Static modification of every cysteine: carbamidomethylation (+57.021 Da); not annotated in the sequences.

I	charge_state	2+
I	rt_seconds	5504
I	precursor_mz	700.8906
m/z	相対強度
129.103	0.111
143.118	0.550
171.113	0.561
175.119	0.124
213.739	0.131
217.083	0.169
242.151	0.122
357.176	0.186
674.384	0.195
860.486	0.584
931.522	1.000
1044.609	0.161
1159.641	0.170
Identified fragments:
931.522: y9
860.486: y8
171.113: b2
143.118: a2
674.384: y6
357.176: b4
1159.641: y11
1044.609: y10
175.119: y1
242.151: b3
Sequence: GLADIASVDLTGLR
Confidence: 0.99
Modifications: none; Calculated mass: 1399.7671 Da; Mass error: -0.3 ppm; Intensity explained: 90%

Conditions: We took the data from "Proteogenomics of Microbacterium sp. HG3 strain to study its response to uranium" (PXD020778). Sample origin: Microbacterium sp. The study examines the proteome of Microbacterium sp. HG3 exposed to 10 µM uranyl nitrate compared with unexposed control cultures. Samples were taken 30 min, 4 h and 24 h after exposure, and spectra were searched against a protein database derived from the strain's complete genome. Experimental condition: strain: HG3. Digestion: trypsin. Instrument | Q Exactive HF.